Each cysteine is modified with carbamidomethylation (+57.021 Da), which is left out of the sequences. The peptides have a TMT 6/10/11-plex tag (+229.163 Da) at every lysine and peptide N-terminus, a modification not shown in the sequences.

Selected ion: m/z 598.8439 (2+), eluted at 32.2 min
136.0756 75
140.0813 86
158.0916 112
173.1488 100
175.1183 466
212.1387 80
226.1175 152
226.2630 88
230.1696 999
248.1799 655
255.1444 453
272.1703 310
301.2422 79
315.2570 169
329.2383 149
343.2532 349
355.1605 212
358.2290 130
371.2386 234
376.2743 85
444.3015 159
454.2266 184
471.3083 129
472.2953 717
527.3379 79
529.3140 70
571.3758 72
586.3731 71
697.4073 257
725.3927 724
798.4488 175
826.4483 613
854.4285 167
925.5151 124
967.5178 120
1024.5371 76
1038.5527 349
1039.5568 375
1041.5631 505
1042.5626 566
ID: LEPQEVPR (0.99)
Mods: only the fixed ones
Elemental formula: C50[13C]4H90N13[15N]O16
Theoretical neutral mass: 1195.6764 Da
Precursor error: -2.6 ppm
Share of listed intensity explained: 63%
Backbone bonds with an ion: 6 of 7
Species: Homo sapiens
Residues the ladder does not order: P3-Q4
Peak annotations:
ion	m/z
y1	175.1183
y2	272.1703
y3	371.2386
y6	725.3927
y7	854.4285
b1	343.2532
b2	472.2953
b4	697.4073
b5	826.4483
b6	925.5151
y1-NH3	158.0916
y2-NH3	255.1444
a1	315.2570
a2	444.3015
a5	798.4488
internal-PQ	226.1175
internal-EPQ	355.1605
internal-PQEV	454.2266
intact tag	230.1696

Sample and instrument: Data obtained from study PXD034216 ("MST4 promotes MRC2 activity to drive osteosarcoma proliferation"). Species sampled: Homo sapiens. The study examines how the kinase MST4 drives osteosarcoma cell proliferation. SaOS-2 osteosarcoma cells overexpressing MST4 were compared with empty-vector control cells (three dish replicates each) by TMT-labelled quantitative proteomics, with follow-up PRM validation and siRNA knockdown of candidate proteins. Sample details: strain: SaOS-2; material: osteosarcoma cells; tmt mix: MST4 overexpression and empty vector control, three replicates each. Proteins were digested with trypsin. Mass spectrometer Orbitrap Fusion, fragmentation HCD.